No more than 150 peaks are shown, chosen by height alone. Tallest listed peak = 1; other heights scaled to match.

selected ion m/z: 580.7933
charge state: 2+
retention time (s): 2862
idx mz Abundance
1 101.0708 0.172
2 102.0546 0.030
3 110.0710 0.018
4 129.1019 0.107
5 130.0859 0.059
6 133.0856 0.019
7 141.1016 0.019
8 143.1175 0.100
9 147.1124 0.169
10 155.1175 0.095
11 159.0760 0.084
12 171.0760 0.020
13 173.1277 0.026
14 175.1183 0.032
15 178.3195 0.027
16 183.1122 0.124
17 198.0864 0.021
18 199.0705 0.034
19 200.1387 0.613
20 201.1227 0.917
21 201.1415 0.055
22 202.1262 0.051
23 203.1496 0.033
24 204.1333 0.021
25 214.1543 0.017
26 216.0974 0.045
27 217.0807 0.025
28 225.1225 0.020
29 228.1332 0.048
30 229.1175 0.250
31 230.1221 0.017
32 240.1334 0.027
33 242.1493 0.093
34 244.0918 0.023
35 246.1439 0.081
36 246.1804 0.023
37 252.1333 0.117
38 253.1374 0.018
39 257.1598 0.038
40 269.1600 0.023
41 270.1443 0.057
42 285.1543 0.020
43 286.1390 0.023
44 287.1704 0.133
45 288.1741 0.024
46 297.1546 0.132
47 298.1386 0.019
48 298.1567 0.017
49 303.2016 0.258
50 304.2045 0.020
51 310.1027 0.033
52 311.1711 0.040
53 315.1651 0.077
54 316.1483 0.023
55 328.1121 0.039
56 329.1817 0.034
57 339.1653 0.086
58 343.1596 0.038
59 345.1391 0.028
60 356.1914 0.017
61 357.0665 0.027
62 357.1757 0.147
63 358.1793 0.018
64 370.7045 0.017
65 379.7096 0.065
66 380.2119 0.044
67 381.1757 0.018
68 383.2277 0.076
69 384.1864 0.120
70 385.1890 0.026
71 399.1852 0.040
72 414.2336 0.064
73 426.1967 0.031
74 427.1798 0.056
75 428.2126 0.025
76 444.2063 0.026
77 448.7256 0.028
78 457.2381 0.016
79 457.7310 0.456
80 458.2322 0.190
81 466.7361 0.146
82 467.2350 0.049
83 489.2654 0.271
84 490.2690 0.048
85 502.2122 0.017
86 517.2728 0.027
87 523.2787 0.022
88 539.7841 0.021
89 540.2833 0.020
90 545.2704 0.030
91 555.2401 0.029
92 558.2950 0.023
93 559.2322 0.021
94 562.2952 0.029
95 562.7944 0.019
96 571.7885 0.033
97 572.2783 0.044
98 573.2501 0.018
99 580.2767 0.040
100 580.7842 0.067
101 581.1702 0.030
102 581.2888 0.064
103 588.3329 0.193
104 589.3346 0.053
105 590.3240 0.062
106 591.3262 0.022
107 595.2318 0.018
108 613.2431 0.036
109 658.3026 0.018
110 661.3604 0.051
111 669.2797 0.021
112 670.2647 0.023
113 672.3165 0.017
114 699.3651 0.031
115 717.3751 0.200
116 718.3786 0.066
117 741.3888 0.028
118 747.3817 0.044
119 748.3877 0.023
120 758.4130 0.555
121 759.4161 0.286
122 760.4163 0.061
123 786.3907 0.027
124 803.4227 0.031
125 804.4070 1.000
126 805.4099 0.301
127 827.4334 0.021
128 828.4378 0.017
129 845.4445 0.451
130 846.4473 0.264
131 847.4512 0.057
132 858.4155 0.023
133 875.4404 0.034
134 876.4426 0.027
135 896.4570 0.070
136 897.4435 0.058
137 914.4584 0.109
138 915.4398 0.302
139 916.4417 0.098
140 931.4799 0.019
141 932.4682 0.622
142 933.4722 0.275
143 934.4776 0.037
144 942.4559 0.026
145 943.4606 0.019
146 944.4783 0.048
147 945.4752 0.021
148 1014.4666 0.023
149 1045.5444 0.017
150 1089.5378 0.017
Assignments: 147.11: y1, 588.33: y5, 717.38: y6, 804.41: y7, 875.44: y8, 286.14: b3, 357.18: b4, 444.21: b5, 573.25: b6, 1014.47: b10, 129.10: y1-H2O, 130.09: y1-NH3, 315.17: y2-H2O, 316.15: y2-NH3, 457.24: y4-H2O, 699.37: y6-H2O, 786.39: y7-H2O, 858.42: y8-NH3, 339.17: b4-H2O, 426.20: b5-H2O, 555.24: b6-H2O, 329.18: a4, 571.79: parent-H2O 2+, 572.28: parent-NH3 2+, 252.13: int. PTA-H2O, 270.14: int. PTA, 102.05: Imm-E, 253.14: int. PTA-H2O M+1, 358.18: b4 M+1, 589.33: y5 M+1, 718.38: y6 M+1, 805.41: y7 M+1, 876.44: y8 M+1
Top candidate: SPTASELAAE[+57.0215]K, probability 40%; else other, probability 60%
Measured neutral mass: 1159.572 Da

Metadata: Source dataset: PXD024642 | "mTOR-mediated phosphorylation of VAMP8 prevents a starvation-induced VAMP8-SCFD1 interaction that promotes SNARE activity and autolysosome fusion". Origin (species): Homo sapiens. Digest: trypsin. Spectra from LTQ Orbitrap, fragmentation method HCD.